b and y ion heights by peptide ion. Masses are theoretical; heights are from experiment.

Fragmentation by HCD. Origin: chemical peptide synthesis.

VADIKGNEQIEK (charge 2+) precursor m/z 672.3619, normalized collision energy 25
    147.113 18 (y1)
    171.113 10 (b2)
    276.155 21 (y2)
    286.140 54 (b3)
    389.239 8 (y3)
    399.224 29 (b4)
    473.254 21 (y8 2+)
    478.246 8 (b9 2+)
    517.298 9 (y4)
    527.319 5 (b5)
    529.796 72 (y9 2+)
    534.788 3 (b10 2+)
    584.340 4 (b6)
    587.309 51 (y10 2+)
    599.309 3 (b11 2+)
    622.828 34 (y11 2+)
    646.341 5 (y5)
    698.383 4 (b7)
    760.384 10 (y6)
    817.405 100 (y7)
    827.426 9 (b8)
    945.500 58 (y8)
    955.484 13 (b9)
    1058.584 9 (y9)
    1068.568 15 (b10)
    1173.611 12 (y10)
    1197.611 18 (b11)

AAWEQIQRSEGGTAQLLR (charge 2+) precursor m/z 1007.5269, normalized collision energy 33
    175.119 100 (y1)
    288.203 8 (y2)
    329.161 21 (b3)
    401.287 10 (y3)
    458.203 23 (b4)
    586.262 20 (b5)
    699.346 20 (b6)
    778.929 47 (y14 2+)
    815.473 54 (y8)
    920.471 8 (b17 2+)
    944.516 42 (y9)
    983.506 7 (b8)
    1031.548 46 (y10)
    1199.580 27 (b10)
    1485.708 8 (b14)

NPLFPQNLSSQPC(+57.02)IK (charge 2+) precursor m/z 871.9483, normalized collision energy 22
    147.113 2 (y1)
    212.103 9 (b2)
    260.197 1 (y2)
    325.187 31 (b3)
    472.255 42 (b4)
    517.280 15 (y4)
    636.324 18 (y11 2+)
    645.339 1 (y5)
    697.367 1 (b6)
    709.858 11 (y12 2+)
    732.371 3 (y6)
    766.401 5 (y13 2+)
    811.410 1 (b7)
    814.927 13 (y14 2+)
    819.403 7 (y7)
    924.494 3 (b8)
    932.487 2 (y8)
    1011.526 1 (b9)
    1046.530 3 (y9)
    1174.589 2 (y10)
    1226.616 7 (b11)
    1271.641 100 (y11)
    1418.710 20 (y12)
    1483.700 1 (b13)
    1531.794 2 (y13)
    1596.784 1 (b14)

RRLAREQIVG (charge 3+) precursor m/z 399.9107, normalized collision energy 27
    157.108 10 (b2 2+)
    175.108 41 (y2)
    213.650 1 (b3 2+)
    249.169 1 (b4 2+)
    288.192 1 (y3)
    327.220 27 (b5 2+)
    391.741 45 (b6 2+)
    416.250 3 (y4)
    455.770 43 (b7 2+)
    512.312 100 (b8 2+)
    521.312 2 (y9 2+)
    561.846 15 (b9 2+)
    772.431 2 (y7)
    885.515 4 (y8)

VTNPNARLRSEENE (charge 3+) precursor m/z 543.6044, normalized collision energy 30
    148.060 6 (y1)
    201.123 13 (b2)
    262.103 1 (y2)
    315.166 1 (b3)
    609.297 2 (y10 2+)
    657.823 55 (y11 2+)
    684.355 3 (b12 2+)
    714.845 100 (y12 2+)
    741.376 7 (b13 2+)
    765.369 94 (y13 2+)

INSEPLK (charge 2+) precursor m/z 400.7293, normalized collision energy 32
    147.113 18 (y1)
    228.134 8 (b2)
    260.197 8 (y2)
    315.166 1 (b3)
    357.250 100 (y3)
    486.292 4 (y4)
    541.262 1 (b5)
    573.324 28 (y5)
    687.367 63 (y6)

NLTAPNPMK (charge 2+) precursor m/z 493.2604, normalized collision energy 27
    147.113 18 (y1)
    228.134 28 (b2)
    278.153 1 (y2)
    293.655 4 (y5 2+)
    329.182 6 (b3)
    375.206 13 (y3)
    436.239 1 (y8 2+)
    489.249 2 (y4)
    586.302 39 (y5)
    657.339 28 (y6)
    758.387 100 (y7)
    871.471 2 (y8)

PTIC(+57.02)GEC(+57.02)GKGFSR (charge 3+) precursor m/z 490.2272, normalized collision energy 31
    175.119 14 (y1)
    199.108 22 (b2)
    262.151 4 (y2)
    297.672 2 (y5 2+)
    312.192 2 (b3)
    326.182 2 (y6 2+)
    406.198 10 (y7 2+)
    409.219 3 (y3)
    466.241 29 (y4)
    470.719 2 (y8 2+)
    472.222 4 (b4)
    499.230 23 (y9 2+)
    529.244 2 (b5)
    579.245 100 (y10 2+)
    594.336 5 (y5)
    635.787 59 (y11 2+)
    651.357 13 (y6)
    658.286 2 (b6)
    686.311 62 (y12 2+)
    811.388 11 (y7)
    940.431 3 (y8)
    997.452 18 (y9)
    1157.483 13 (y10)

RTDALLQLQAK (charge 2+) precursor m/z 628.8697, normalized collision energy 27
    147.113 38 (y1)
    218.150 72 (y2)
    258.156 5 (b2)
    335.698 19 (b6 2+)
    346.208 27 (y3)
    373.183 42 (b3)
    399.727 26 (b7 2+)
    444.220 8 (b4)
    456.269 38 (b8 2+)
    459.293 25 (y4)
    520.298 10 (b9 2+)
    555.817 24 (b10 2+)
    557.304 36 (b5)
    587.351 14 (y5)
    670.388 47 (b6)
    700.435 12 (y6)
    798.447 100 (b7)
    813.519 3 (y7)
    884.556 35 (y8)
    911.531 68 (b8)
    999.583 3 (y9)
    1039.589 76 (b9)
    1100.631 6 (y10)
    1110.627 48 (b10)